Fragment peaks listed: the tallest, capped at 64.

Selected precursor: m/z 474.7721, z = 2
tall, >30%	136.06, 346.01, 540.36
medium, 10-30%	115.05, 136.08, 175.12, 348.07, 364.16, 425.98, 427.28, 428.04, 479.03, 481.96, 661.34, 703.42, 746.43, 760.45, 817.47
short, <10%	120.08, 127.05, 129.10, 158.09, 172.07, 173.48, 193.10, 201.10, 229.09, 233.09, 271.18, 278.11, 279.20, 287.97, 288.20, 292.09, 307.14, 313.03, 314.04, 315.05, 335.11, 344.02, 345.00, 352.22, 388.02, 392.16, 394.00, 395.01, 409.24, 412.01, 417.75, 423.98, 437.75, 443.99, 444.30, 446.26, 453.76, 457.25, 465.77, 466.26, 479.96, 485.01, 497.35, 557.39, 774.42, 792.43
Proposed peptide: GGGGYIRIR (confident)
PTMs: none
Molecular formula: C41H69N15O11
Theoretical neutral mass: 947.5301 Da
Mass error: -0.5 ppm
Share of listed intensity explained: 45%
Bonds covered: 8 of 8
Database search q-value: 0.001
Protein match: Transcriptional regulator CtsR (K1I37_01520, T0BZQ4)
Protein positions: 64-72
Protein's organism: Alicyclobacillus acidoterrestris
Residues the ladder does not order: none
Peaks accounted for:
ion	m/z
b(2)+	115.05
immonium Y	136.08
y(1)-NH3+	158.09
b(3)+	172.07
y(1)+	175.12
a(4)+	201.10
b(4)+	229.09
y(2)-NH3+	271.18
int. GGY	278.11
y(4)++	279.20
y(2)+	288.20
y(5)-NH3++	352.22
a(5)+	364.16
b(5)+	392.16
y(7)-NH3++	409.24
y(7)++	417.75
y(3)-NH3+	427.28
y(8)-NH3++	437.75
y(3)+	444.30
y(8)++	446.26
precursor-H2O++	465.77
precursor-NH3++	466.26
y(4)-NH3+	540.36
y(4)+	557.39
b(7)+	661.34
y(5)-NH3+	703.42
a(8)+	746.43
y(6)-NH3+	760.45
b(8)+	774.42
y(7)-NH3+	817.47

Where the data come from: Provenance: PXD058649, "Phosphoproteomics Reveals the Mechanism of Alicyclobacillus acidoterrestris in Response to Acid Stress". The sample material stems from Alicyclobacillus acidoterrestris. Cells ground in liquid nitrogen, lysed in urea buffer, TCA precipitated, trypsin digested, reduced and alkylated; phosphopeptides enriched; LC-MS/MS on Q Exactive HF. The sample: material: cells; medium: AAM medium. Protease for the digest: trypsin. The instrument in this experiment was Q Exactive HF; ions were fragmented by HCD.